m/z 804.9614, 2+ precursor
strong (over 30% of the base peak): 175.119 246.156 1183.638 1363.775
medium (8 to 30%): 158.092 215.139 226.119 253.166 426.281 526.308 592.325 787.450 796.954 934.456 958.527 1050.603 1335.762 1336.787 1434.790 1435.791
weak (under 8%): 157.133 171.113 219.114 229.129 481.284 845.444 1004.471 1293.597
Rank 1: GVLRPQISQAIAEAR, probability 90%
Molecular formula: C69H121N23O21 | Precursor mass error: -1.5 ppm | Explained intensity: 74% | Bond coverage: 6 of 14 | From protein: Transcription elongation factor GreA (greA, Q9HV46) | Taxon: Pseudomonas aeruginosa | Order not fixed by the main ion series: G1-R4, P5-Q6, S8-A10, I11-E13
Peak identities: y1-NH3 = 158.09 | y1 = 175.12 | int PQ = 226.12 | y2-NH3 = 229.13 | y2 = 246.16 | b4 = 426.28 | b9-H2O^2+ = 481.28 | y11^2+ = 592.33 | y8 = 845.44 | y9 = 958.53 | b10 = 1050.60 | y11 = 1183.64 | b13 = 1363.78 | b14 = 1434.79 | y13-NH3 = 1435.79

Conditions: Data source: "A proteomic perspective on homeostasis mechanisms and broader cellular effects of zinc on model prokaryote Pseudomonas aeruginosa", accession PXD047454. In terms of species, the sample is from Pseudomonas aeruginosa PAO1. Sample details: material: cells; medium: M9 minimal medium; time: 16 h (mid-log phase). The proteins underwent trypsin digestion. The measurements were made on Q Exactive.